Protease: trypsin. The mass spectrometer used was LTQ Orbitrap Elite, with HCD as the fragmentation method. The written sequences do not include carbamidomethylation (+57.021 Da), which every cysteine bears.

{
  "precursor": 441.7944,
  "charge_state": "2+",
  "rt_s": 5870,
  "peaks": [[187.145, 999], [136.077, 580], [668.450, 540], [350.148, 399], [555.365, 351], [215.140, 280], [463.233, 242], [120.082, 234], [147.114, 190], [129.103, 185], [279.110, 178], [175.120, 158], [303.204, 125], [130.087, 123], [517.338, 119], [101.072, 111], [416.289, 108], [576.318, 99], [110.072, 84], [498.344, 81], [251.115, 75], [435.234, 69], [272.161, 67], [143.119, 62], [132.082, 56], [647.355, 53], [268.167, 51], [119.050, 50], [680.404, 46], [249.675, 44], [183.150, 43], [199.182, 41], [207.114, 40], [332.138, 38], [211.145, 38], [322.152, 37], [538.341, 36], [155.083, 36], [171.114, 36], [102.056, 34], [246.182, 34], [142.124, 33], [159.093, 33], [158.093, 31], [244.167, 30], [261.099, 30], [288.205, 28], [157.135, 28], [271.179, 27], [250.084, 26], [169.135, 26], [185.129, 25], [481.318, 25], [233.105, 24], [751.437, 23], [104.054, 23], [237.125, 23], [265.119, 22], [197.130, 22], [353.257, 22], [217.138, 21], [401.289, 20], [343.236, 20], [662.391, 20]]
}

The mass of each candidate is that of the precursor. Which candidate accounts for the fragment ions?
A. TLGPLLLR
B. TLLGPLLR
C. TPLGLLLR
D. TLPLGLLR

The answer is TLLGPLLR, option B. Matched ions (b and y): 6 for A, 8 for B, 3 for C and 5 for D.

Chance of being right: 99%
Annotated peaks:
| m/z | ion |
|---|---|
| 158.09 | y1-NH3 |
| 175.12 | y1 |
| 187.15 | a2 |
| 197.13 | b2-H2O |
| 215.14 | b2 |
| 249.68 | y4^2+ |
| 268.17 | internal LGP |
| 271.18 | y2-NH3 |
| 288.21 | y2 |
| 401.29 | y3 |
| 481.32 | y4-NH3 |
| 498.34 | y4 |
| 538.34 | y5-NH3 |
| 555.37 | y5 |
| 668.45 | y6 |